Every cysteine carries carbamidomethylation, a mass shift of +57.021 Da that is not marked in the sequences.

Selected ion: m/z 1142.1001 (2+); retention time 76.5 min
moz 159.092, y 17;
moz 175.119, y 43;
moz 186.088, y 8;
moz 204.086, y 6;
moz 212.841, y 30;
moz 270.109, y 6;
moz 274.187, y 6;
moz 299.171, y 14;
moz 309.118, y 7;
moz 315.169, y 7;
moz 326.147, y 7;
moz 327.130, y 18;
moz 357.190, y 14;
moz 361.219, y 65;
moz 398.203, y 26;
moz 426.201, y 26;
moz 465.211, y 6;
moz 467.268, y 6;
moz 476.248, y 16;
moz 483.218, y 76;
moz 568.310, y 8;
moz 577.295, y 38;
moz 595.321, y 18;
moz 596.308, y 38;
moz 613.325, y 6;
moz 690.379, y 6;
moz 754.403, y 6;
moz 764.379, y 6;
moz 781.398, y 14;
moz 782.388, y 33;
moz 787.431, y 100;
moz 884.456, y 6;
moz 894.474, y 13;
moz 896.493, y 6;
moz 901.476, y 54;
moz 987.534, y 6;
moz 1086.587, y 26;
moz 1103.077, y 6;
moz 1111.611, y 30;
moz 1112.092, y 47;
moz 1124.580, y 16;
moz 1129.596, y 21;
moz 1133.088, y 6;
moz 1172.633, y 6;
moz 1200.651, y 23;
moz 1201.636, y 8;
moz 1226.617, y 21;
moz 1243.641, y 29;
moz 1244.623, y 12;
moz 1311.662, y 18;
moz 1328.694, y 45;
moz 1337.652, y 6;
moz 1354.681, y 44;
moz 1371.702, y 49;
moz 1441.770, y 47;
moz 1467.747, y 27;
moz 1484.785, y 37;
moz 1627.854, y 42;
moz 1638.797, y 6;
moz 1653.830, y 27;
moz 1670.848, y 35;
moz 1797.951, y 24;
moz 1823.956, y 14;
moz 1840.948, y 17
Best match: QGTGVGLWIQNGK(+43.01)NPLTDSVR - 0.90
Molecular formula: C98H159N31O32
Calculated mass: 2282.1767 Da
Precursor mass error: +3.9 ppm
Backbone bonds with an ion: 15 of 20
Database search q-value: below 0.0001
Protein: Uncharacterized protein (DPMN_165469, A0A9D4EVD6)
Taxon: Dreissena polymorpha
Precursor neutral mass: 2282.186 Da
Peak annotations:
159.092	immonium W
175.119	y_1
186.088	b_2
270.109	b_3-NH3
274.187	y_2
315.169	GTGV internal
326.147	b_4-H2O
327.130	b_4-NH3
357.190	GLW internal
361.219	y_3
426.201	b_5-NH3
476.248	y_4
483.218	b_6-NH3
577.295	y_5
595.321	b_7-H2O
596.308	b_7-NH3
613.325	b_7
690.379	y_6
781.398	b_8-H2O
782.388	b_8-NH3
787.431	y_7
884.456	y_8-NH3
894.474	b_9-H2O
901.476	y_8
1129.596	y_10
1133.088	parent-H2O++
1226.617	y_11-NH3
1243.641	y_11
1354.681	y_12-NH3
1371.702	y_12
1467.747	y_13-NH3
1484.785	y_13
1653.830	y_14-NH3
1670.848	y_14
1823.956	y_16-NH3
1840.948	y_16

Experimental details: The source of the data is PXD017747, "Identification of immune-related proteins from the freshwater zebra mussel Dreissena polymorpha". Source organism: Dreissena polymorpha. Cleavage enzyme: trypsin. Acquired on Q Exactive HF.